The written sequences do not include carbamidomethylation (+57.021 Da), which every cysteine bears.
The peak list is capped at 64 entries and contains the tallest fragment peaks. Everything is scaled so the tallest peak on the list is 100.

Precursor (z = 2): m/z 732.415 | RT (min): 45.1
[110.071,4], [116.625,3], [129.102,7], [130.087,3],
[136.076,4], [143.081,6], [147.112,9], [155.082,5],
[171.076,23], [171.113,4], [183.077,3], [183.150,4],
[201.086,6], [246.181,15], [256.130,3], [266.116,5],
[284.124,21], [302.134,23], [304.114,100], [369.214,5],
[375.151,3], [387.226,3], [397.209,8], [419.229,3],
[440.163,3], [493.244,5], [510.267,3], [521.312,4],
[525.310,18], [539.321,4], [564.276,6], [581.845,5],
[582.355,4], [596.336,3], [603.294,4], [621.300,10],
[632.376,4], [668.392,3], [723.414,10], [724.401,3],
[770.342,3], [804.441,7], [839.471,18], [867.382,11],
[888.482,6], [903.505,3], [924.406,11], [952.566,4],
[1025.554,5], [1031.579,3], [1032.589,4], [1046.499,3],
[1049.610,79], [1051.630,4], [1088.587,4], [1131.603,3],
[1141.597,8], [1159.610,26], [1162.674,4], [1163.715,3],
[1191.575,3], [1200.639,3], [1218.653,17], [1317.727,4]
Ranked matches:
#1 EATLPLPRPQDVK (0.99)
PTMs: none; Protein match: Collagen type XII alpha 1 chain (Col12a1, A0A0G2KAJ7); Protein positions: 1561-1573; Protein's organism: Rattus norvegicus; Order not shown by the fragments: E1-A2, P7-D11
Fragment annotation:
- 1049.610: y9
- 302.134: b3
- 284.124: b3-H2O
- 839.471: y7
- 525.310: y9^2+
- 1218.653: b11
- 246.181: y2
- 723.414: precursor-H2O^2+
- 147.112: y1
- 397.209: b4-H2O
- 129.102: y1-H2O
- 201.086: b2
- 581.845: y10^2+
- 632.376: y11^2+
- 1032.589: y9-NH3
- 1162.674: y10
- 952.566: y8
- 1317.727: b12
- 130.087: y1-NH3
- 1031.579: y9-H2O
- 724.401: y6-H2O
- 1200.639: b11-H2O
- 183.077: b2-H2O

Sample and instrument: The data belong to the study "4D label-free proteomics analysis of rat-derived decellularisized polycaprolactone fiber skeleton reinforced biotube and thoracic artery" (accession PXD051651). The sample originates from Rattus norvegicus. Conditions of this sample: material: decellularized polycaprolactone fiber reinforced biotube. Enzyme: trypsin. Instrument and fragmentation method: Orbitrap Fusion, HCD.